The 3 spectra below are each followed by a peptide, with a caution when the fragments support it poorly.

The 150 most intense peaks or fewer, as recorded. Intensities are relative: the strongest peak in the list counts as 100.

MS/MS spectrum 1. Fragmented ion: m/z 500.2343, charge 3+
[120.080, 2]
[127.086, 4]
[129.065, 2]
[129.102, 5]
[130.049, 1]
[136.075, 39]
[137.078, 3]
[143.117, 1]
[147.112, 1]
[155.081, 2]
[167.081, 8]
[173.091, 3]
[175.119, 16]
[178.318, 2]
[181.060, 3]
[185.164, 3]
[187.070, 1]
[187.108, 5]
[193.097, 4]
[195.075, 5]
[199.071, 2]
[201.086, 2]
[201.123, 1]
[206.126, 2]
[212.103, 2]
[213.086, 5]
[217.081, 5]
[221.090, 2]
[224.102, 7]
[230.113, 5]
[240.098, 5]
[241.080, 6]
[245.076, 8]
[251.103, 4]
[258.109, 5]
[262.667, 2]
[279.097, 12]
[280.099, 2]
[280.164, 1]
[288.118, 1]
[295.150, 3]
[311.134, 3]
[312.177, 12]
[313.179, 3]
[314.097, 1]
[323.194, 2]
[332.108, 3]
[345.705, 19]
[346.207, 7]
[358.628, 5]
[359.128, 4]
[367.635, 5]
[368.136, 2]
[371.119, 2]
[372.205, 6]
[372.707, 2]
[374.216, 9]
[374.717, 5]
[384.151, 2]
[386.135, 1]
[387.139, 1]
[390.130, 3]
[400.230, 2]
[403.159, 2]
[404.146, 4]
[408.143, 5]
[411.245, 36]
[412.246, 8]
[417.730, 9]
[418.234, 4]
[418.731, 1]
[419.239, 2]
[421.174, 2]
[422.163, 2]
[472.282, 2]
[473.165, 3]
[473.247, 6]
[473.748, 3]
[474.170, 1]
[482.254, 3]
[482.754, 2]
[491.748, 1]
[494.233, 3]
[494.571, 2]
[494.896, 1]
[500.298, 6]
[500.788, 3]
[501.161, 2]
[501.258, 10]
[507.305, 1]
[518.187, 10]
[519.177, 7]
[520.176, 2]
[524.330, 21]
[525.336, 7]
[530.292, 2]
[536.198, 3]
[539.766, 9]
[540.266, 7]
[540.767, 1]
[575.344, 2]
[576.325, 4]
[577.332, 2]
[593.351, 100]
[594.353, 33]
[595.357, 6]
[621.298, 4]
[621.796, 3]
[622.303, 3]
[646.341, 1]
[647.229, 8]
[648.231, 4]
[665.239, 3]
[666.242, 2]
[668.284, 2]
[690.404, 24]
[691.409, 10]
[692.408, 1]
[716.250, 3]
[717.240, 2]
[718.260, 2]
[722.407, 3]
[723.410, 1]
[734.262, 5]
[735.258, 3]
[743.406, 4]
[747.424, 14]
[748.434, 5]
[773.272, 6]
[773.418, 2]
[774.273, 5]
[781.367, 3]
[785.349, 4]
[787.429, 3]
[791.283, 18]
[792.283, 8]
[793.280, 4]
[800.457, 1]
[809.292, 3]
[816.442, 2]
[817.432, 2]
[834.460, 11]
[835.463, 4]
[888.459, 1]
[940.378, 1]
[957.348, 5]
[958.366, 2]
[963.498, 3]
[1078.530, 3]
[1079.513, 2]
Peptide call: QEYDESGPS(-h2o)IVHR
How sure: probable
Theoretical neutral mass: 1497.6848 Da; Bond coverage: 11 of 12
Assignments: 593.351 y_5, 136.075 imm(Y), 411.245 y_3, 594.353 y_5 isotope, 690.404 y_6, 524.330 y_4, 345.705 y_6++, 791.283 b_7-H2O, 175.119 y_1, 747.424 y_7, 279.097 int. YD, 312.177 y_2, 834.460 y_8, 518.187 b_4-H2O, 691.409 y_6 isotope, 417.730 y_8++, 374.216 y_7++, 539.766 y_10++, 167.081 int. PS(-h2o), 792.283 b_7-H2O isotope, 412.246 y_3 isotope, 245.076 int. DE, 647.229 b_5-H2O, 346.207 y_6++ isotope, 224.102 int. GPS(-h2o), 525.336 y_4 isotope, 540.266 y_10++ isotope, 595.357 y_5 2nd isotope, 241.080 b_2-NH3, 473.247 y_9-H2O++, 258.109 b_2, 957.348 b_9-H2O, 734.262 b_6-H2O, 230.113 a_2, 748.434 y_7 isotope, 240.098 b_2-H2O, 374.717 y_7++ isotope, 217.081 int. ES, 408.143 int. EYD, 835.463 y_8 isotope, 251.103 int. YD-CO, 127.086 int. GP-CO, 648.231 b_5-H2O isotope, 793.280 b_7-H2O 2nd isotope, 621.298 y_11++, 418.234 y_8++ isotope, 576.325 y_5-NH3, 404.146 b_3-NH3, 621.796 y_11++ isotope, 482.254 y_9++, 311.134 int. SGPS(-h2o), 809.292 b_7, 665.239 b_5, 295.150 y_2-NH3, 313.179 y_2 isotope, 473.748 y_9-H2O++ isotope, 536.198 b_4, 1078.530 y_10, 494.233 p-H2O+++, 332.108 int. DES, 622.303 y_11++ 2nd isotope, 137.078 imm(Y) isotope, 963.498 y_9, 390.130 int. EYD-H2O, 817.432 y_8-NH3, 403.159 b_3-H2O, 482.754 y_9++ isotope, 280.099 int. YD isotope, 262.667 y_4++, 421.174 b_3, 155.081 int. GP, 206.126 y_3++, 666.242 b_5 isotope, 577.332 y_5-NH3 isotope, 199.071 int. ES-H2O, 494.571 p-H2O+++ isotope, 816.442 y_8-H2O, 419.239 int. S(-h2o)IVH, 575.344 y_5-H2O, 314.097 int. DES-H2O, 540.767 y_10++ 2nd isotope, 280.164 int. PS(-h2o)I, 507.305 y_4-NH3, 692.408 y_6 2nd isotope

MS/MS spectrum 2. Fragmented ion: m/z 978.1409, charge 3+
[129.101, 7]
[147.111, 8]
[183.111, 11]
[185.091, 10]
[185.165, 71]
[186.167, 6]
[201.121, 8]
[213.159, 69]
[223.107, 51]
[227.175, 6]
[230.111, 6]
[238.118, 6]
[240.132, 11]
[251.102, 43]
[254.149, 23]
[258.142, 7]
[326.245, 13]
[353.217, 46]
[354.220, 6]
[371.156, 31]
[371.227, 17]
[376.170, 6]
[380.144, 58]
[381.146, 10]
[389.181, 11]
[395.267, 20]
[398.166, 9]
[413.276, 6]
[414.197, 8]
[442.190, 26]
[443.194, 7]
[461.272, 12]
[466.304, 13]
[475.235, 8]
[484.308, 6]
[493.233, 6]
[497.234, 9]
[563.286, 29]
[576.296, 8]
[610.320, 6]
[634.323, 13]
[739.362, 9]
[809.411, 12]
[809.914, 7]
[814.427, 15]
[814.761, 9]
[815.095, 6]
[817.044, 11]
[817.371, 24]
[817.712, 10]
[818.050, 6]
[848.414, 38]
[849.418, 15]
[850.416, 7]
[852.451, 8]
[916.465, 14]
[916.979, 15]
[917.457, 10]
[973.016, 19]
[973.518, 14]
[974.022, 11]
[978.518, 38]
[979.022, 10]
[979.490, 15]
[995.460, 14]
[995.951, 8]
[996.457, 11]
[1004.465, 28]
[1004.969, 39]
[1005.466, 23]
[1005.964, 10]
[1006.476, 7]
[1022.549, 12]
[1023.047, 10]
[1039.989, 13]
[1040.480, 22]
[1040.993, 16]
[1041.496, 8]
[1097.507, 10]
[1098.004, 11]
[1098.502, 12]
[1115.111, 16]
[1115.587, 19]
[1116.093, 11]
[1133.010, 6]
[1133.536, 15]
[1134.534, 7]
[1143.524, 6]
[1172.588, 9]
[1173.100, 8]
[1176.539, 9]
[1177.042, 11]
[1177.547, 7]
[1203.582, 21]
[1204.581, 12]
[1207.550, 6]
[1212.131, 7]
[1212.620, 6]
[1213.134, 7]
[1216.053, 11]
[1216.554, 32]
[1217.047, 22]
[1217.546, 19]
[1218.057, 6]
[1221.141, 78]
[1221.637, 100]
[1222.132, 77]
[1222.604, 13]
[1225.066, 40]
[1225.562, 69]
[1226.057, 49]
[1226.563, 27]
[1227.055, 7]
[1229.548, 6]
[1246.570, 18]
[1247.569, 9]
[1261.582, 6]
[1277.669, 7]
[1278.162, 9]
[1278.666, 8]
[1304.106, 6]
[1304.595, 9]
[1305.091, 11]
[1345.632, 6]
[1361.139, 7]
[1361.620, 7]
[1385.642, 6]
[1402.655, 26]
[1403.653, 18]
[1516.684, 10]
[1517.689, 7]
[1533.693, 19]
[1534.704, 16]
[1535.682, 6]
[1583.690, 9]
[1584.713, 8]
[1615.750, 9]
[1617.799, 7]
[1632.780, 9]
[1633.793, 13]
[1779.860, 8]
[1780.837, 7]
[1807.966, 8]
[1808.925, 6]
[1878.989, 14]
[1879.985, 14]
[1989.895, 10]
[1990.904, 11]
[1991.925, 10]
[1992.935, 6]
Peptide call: VIISAPSADAPMFVMGVN(-nh3)H(ox)EKYDNSLK
How sure: favoured
Assignments: 185.165 a_2, 213.159 b_2, 1225.562 y_22++ isotope, 1226.057 y_22++ 2nd isotope, 1225.066 y_22++, 1004.969 y_17++ isotope, 1216.554 y_22-NH3++, 371.156 int. PSAD, 1004.465 y_17++, 1226.563 y_22++ 3rd isotope, 442.190 int. PSADA, 1402.655 y_12, 1005.466 y_17++ 2nd isotope, 1217.047 y_22-NH3++ isotope, 395.267 b_4-H2O, 1533.693 y_13, 1217.546 y_22-NH3++ 2nd isotope, 1246.570 y_10, 1403.653 y_12 isotope, 1534.704 y_13 isotope, 995.460 y_17-H2O++, 326.245 b_3, 1633.793 y_14 isotope, 1039.989 y_18++, 466.304 b_5-H2O, 1022.549 b_11, 1098.502 y_19++ 2nd isotope, 461.272 y_4, 1177.042 y_21++ isotope, 1216.053 y_22-H2O++, 1098.004 y_19++ isotope, 1990.904 y_17-H2O isotope, 1991.925 y_17-H2O 2nd isotope, 1989.895 y_17-H2O, 1097.507 y_19++, 1005.964 y_17++ 3rd isotope, 1516.684 y_13-NH3, 1615.750 y_14-NH3, 1247.569 y_10 isotope, 1632.780 y_14, 1176.539 y_21++, 739.362 y_6, 475.235 int. PMFV, 1779.860 y_15, 576.296 y_5, 147.111 y_1, 1177.547 y_21++ 2nd isotope, 443.194 int. PSADA isotope, 1517.689 y_13-NH3 isotope, 129.101 y_1-H2O, 186.167 a_2 isotope, 1229.548 y_10-NH3, 376.170 int. PMF, 413.276 b_4, 484.308 b_5, 1992.935 y_17-H2O 3rd isotope, 1304.106 y_24++, 1133.010 y_20++, 1218.057 y_22-NH3++ 3rd isotope, 1385.642 y_12-NH3, 1345.632 y_11

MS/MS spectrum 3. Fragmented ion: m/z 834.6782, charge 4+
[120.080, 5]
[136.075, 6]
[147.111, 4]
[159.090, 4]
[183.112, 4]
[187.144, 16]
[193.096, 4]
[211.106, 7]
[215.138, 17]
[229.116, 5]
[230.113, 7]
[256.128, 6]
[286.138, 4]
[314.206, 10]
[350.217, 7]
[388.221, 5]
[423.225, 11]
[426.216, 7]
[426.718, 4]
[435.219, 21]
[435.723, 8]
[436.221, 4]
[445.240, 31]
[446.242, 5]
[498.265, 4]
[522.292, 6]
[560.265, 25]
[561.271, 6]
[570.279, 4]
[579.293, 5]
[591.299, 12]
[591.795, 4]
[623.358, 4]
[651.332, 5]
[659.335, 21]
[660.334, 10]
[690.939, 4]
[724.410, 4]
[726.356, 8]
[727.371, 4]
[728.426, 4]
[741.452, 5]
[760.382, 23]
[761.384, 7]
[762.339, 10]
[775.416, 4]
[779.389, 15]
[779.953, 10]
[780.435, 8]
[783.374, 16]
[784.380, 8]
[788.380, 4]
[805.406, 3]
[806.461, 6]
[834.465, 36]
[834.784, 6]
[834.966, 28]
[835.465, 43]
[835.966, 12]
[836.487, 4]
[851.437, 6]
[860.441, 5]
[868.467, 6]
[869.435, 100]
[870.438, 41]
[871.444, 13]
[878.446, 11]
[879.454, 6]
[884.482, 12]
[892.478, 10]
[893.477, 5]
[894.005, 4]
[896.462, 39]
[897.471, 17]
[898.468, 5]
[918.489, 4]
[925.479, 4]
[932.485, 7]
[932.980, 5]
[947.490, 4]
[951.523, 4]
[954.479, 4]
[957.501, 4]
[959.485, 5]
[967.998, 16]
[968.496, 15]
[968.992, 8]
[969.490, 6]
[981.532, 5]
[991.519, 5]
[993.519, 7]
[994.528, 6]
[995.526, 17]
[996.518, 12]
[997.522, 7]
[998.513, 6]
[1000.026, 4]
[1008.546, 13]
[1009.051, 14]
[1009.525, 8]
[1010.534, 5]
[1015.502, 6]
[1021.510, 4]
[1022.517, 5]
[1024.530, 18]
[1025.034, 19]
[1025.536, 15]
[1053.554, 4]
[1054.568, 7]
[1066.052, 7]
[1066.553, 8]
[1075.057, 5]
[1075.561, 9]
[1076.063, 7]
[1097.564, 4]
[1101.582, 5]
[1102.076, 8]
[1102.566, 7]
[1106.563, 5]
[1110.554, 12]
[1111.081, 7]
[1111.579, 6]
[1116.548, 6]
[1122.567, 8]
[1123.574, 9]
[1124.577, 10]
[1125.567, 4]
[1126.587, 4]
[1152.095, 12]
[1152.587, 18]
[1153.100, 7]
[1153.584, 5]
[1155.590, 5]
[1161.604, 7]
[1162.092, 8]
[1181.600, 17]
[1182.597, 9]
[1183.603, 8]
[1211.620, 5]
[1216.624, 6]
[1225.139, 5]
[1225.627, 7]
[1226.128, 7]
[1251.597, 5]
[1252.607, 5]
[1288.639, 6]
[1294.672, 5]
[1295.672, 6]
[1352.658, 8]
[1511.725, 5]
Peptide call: VIHDNFGIVEGLM(ox)TTVHAITATQ(-nh3)KTVDGPSGK
How sure: outside chance
Assignments: 896.462 b_8, 445.240 y_5, 560.265 y_6, 760.382 y_8, 659.335 y_7, 1181.600 b_11, 995.526 b_9, 897.471 b_8 isotope, 783.374 b_7, 591.299 b_11++, 878.446 b_8-H2O, 660.334 y_7 isotope, 1124.577 b_10, 1182.597 b_11 isotope, 726.356 b_6, 1183.603 b_11 2nd isotope, 784.380 b_7 isotope, 761.384 y_8 isotope, 350.217 b_3, 879.454 b_8-H2O isotope, 1295.672 b_12 isotope, 561.271 y_6 isotope, 868.467 a_8, 1288.639 b_24++, 120.080 imm(F), 446.242 y_5 isotope, 1294.672 b_12, 898.468 b_8 2nd isotope, 388.221 y_4, 579.293 b_5, 1106.563 y_22++, 1211.620 y_24-H2O++, 1097.564 y_22-H2O++, 147.111 y_1, 498.265 b_9++, 286.138 int. VEG, 1021.510 y_20++

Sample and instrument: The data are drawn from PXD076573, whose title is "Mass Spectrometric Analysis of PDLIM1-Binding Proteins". The biological source of the sample is Homo sapiens. Experimental condition: strain: HTR8/SVneo; material: cell lysate; extract: immunoprecipitation (protein A/G beads), SDS-PAGE. Digest: trypsin. Fragmentation was carried out by HCD, with LTQ Orbitrap Elite as the instrument.